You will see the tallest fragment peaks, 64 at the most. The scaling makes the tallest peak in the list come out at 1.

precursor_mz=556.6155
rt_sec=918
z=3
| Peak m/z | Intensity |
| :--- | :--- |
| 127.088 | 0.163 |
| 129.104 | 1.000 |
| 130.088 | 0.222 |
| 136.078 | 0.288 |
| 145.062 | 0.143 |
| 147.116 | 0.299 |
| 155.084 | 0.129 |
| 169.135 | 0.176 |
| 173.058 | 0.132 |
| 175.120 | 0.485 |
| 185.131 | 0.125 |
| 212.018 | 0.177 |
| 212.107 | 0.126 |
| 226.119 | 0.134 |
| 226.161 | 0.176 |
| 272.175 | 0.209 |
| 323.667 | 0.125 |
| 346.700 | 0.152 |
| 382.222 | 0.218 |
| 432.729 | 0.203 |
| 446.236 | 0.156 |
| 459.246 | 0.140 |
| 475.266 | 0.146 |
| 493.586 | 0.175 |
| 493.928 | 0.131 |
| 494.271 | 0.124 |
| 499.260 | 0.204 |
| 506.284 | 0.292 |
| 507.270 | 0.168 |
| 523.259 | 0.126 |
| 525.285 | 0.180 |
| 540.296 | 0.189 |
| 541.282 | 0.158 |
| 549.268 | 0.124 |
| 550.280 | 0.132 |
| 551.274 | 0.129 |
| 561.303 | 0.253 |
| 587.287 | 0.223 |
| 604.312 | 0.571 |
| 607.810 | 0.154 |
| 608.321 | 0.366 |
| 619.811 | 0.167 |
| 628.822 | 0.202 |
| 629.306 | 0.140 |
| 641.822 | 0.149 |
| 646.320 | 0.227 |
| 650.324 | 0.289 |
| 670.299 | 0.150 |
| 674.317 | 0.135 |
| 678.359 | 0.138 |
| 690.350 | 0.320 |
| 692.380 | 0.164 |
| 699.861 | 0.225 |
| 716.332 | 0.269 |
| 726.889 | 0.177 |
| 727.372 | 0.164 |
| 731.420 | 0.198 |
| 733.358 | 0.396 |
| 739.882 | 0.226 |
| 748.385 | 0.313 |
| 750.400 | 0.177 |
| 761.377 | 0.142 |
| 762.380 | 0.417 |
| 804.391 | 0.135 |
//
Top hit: DGPVRPQNAEEEK[Carbamyl]R
Assignment confidence: highly likely
Theoretical neutral mass: 1666.8023 Da
Error: +13.4 ppm
Intensity explained: 36%
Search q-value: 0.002
Protein: Zinc transporter SLC39A7 (SLC39A7, Q92504)
Observed mass: 1666.825 Da
Annotated peaks: 145.062 = a2 | 173.058 = b2 | 175.120 = y1 | 382.222 = RPQ internal | 432.729 = b8(2+) | 459.246 = b9-H2O(2+) | 475.266 = y3 | 499.260 = y12(3+) | 507.270 = b5-H2O | 525.285 = b5 | 587.287 = y4-NH3 | 604.312 = y4 | 641.822 = y10-NH3(2+) | 650.324 = y10(2+) | 699.861 = y11(2+) | 716.332 = y5-NH3 | 733.358 = y5 | 739.882 = y12-NH3(2+) | 748.385 = y12(2+) | 750.400 = b7 | 804.391 = y6

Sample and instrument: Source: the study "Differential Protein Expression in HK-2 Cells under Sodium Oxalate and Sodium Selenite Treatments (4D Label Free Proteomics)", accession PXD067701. Derived from Homo sapiens. Sample details: strain: HK-2; material: cells; treatment: sodium oxalate. Protease: trypsin. Precursors were fragmented using HCD; instrument: Q Exactive.